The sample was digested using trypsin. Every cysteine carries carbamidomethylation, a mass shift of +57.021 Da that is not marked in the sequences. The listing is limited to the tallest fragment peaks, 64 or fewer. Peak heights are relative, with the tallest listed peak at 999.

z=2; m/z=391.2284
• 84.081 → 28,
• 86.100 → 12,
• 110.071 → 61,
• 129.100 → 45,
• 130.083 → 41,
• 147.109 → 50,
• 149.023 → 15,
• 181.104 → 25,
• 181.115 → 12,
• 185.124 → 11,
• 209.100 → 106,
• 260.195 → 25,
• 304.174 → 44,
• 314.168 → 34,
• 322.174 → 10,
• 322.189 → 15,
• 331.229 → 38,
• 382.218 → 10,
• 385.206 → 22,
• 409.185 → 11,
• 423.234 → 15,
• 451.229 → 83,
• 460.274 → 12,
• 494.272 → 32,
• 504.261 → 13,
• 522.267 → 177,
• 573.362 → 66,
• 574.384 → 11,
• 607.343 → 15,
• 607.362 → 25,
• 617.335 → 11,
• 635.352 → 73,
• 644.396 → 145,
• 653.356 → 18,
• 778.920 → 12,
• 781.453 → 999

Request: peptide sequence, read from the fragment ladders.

Neutral mass 780.442 Da (precursor m/z 391.2284, 2+).

With water plus a proton (19.018) as the starting point, the y ladder from the C-terminus reads:
y2 260.195: +241.177 = tentatively K + L/I, order unknown
y3 331.229: +71.034 = A
y4 460.274: +129.045 = E
y5 573.362: +113.088 = L/I
y6 644.396: +71.034 = A
Spacing between the final y ion and MH+: 137.05 = H

Start at 1.007 (a proton) and follow the b series from the N-terminus:
b2 209.100: +208.093 = tentatively A + H, order unknown
b3 322.189: +113.089 = L/I
b4 451.229: +129.040 = E
b5 522.267: +71.038 = A
b6 635.352: +113.085 = L/I
Taking water and the last b ion from MH+ leaves 128.09 = K

The spectrum is assigned to HALEALK, calculated mass 780.449 Da. The steps do not tell L from I, so the letters chosen there are not shown by the ladders.

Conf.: very strong
Fragment ions: 84.08 = imm K-NH3, 110.07 = imm H, 209.10 = b2, 260.20 = y2, 304.17 = b3-H2O, 314.17 = internal-ALE, 322.19 = b3, 331.23 = y3, 385.21 = internal-ALEA, 423.23 = a4, 451.23 = b4, 460.27 = y4, 494.27 = a5, 504.26 = b5-H2O, 522.27 = b5, 573.36 = y5, 617.34 = b6-H2O, 635.35 = b6, 644.40 = y6, 781.45 = parent